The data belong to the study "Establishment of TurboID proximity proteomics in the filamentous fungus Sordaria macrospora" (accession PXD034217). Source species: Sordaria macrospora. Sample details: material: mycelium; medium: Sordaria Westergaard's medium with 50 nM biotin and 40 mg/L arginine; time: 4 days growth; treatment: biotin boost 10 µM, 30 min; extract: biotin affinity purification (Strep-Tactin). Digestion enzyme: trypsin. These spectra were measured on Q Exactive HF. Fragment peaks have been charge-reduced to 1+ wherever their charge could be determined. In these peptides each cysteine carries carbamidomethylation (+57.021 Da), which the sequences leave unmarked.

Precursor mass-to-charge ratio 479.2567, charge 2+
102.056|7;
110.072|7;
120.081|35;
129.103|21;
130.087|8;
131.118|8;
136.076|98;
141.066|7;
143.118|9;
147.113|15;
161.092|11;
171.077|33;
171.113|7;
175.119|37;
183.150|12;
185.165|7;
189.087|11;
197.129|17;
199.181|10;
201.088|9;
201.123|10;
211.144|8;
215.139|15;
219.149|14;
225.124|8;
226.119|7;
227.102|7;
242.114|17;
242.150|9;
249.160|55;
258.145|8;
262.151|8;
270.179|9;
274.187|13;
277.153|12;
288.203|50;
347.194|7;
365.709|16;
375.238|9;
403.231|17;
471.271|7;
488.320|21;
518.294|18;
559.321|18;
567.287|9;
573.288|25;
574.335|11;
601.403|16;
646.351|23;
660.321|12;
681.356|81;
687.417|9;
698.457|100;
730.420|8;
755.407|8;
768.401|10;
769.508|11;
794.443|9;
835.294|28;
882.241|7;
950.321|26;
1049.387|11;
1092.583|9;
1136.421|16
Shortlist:
  YLYTELR (prob. 0.99)
Modifications: none; Calculated monoisotopic mass: 956.4967 Da; Mass error: +2.2 ppm; Matched intensity: 32%; Backbone bonds with an ion: 5 of 6; From protein: Protein kinase domain-containing protein (SMACR_02970, A0A8S9A330); Position in protein: 265-271; Species: Sordaria macrospora; Neutral mass: 956.499 Da
Peaks accounted for: 136.076 is imm(Y), 681.356 is y5, 249.160 is a2, 288.203 is y2, 175.119 is y1, 518.294 is y4, 277.153 is b2, 794.443 is y6, 102.056 is imm(E)